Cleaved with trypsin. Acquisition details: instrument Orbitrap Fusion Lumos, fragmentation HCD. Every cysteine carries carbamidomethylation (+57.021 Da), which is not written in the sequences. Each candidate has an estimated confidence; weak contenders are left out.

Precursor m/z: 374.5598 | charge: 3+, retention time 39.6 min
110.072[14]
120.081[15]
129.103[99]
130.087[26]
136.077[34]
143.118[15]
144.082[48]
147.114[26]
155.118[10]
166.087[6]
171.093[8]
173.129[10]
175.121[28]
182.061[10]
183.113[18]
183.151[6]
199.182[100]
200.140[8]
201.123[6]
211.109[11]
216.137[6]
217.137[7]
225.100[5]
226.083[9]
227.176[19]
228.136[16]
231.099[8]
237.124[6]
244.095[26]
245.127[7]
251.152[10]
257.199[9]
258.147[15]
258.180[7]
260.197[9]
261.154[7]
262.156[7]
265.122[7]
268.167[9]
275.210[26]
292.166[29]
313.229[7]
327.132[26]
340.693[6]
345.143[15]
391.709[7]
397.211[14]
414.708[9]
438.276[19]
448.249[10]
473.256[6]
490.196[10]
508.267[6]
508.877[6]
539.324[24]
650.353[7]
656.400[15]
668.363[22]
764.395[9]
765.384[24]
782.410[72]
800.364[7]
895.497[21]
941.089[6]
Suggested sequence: LLLNETYKK
Est. probability: 99%
Other possibilities: n/a
PTMs: none
Precursor mass error: +7.4 ppm
Matched intensity: 65%
Neutral mass: 1120.658 Da
Residues whose order the peaks leave open: none
What each peak is:
110.072[14] none
120.081[15] none
129.103[99] y_1-18
130.087[26] y_1-17
136.077[34] Y immonium
143.118[15] none
144.082[48] none
147.114[26] y_1
155.118[10] none
166.087[6] none
171.093[8] none
173.129[10] none
175.121[28] none
182.061[10] none
183.113[18] none
183.151[6] none
199.182[100] a_2
200.140[8] int. LN-28
201.123[6] none
211.109[11] none
216.137[6] none
217.137[7] none
225.100[5] none
226.083[9] int. NE-18
227.176[19] b_2
228.136[16] int. LN
231.099[8] int. ET
237.124[6] int. TY-28
244.095[26] int. NE
245.127[7] none
251.152[10] none
257.199[9] y_2-18
258.147[15] none
258.180[7] y_2-17
260.197[9] none
261.154[7] none
262.156[7] none
265.122[7] int. TY
268.167[9] none
275.210[26] y_2
292.166[29] int. YK
313.229[7] none
327.132[26] int. NET-18
340.693[6] none
345.143[15] int. NET
391.709[7] y_6^2
397.211[14] none
414.708[9] none
438.276[19] y_3
448.249[10] y_7^2
473.256[6] none
490.196[10] none
508.267[6] none
508.877[6] none
539.324[24] y_4
650.353[7] y_5-18
656.400[15] none
668.363[22] y_5
764.395[9] y_6-18
765.384[24] y_6-17
782.410[72] y_6
800.364[7] none
895.497[21] y_7
941.089[6] none